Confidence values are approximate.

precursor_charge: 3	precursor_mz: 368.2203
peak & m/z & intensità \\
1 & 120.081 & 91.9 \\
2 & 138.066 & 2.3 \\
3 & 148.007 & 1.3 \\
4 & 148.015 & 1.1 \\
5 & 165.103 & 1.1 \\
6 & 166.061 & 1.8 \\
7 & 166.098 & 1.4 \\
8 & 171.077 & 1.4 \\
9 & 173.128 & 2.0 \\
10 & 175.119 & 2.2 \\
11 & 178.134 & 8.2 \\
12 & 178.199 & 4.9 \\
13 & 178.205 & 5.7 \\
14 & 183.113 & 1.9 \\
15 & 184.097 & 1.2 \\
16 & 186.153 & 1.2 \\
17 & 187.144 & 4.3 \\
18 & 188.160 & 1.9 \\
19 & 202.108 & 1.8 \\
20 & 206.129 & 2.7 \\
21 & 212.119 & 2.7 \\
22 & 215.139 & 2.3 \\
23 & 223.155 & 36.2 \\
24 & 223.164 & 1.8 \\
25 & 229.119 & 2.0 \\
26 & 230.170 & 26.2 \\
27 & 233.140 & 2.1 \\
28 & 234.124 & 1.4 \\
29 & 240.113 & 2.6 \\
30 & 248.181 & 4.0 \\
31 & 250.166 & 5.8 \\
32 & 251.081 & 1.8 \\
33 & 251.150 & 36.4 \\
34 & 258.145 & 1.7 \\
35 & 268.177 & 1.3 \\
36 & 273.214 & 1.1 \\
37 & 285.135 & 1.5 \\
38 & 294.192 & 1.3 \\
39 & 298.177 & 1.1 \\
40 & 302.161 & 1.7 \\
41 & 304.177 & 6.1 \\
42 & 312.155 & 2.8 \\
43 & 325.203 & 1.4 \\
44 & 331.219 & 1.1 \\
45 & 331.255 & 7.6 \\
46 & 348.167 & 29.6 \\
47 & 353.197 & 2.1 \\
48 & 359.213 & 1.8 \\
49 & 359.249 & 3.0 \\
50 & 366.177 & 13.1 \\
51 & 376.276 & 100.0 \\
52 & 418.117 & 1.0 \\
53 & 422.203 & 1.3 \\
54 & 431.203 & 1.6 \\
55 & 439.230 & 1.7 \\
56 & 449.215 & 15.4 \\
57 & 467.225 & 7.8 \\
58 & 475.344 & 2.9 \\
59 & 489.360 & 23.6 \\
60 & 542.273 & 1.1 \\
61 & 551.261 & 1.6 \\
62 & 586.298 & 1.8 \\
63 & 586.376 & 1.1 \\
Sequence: HLDTFLK[TMT6plex]
Posterior probability: 98%
Other possibilities: nothing close
Formula: C49[13C]4H84N11[15N]O13
Monoisotopic mass: 1101.6385 Da
Precursor mass error: +0.5 ppm
Explained intensity: 77%
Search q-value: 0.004
Organism: Mus musculus
Measured neutral mass: 1101.639 Da
Assigned peaks: 376.28 -> y1, 489.36 -> y2, 251.15 -> b2, 366.18 -> b3, 467.23 -> b4, 359.25 -> y1-NH3, 233.14 -> b2-H2O, 348.17 -> b3-H2O, 449.22 -> b4-H2O, 223.16 -> a2, 439.23 -> a4, 229.12 -> int(LD), 120.08 -> immonium F, 230.17 -> cleaved tag

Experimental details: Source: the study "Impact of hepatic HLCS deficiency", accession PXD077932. The sample was sourced from Mus musculus. Recorded for this sample: run type: fraction series; material: liver; genotype: Hlcs floxed; time: 24 h fasted; tmt mix: eGFP-injected control and iCre-injected Hlcs liver knockout; fraction: 1. The enzyme used for digestion was trypsin. Mass spectrometer Orbitrap Fusion Lumos, fragmentation HCD.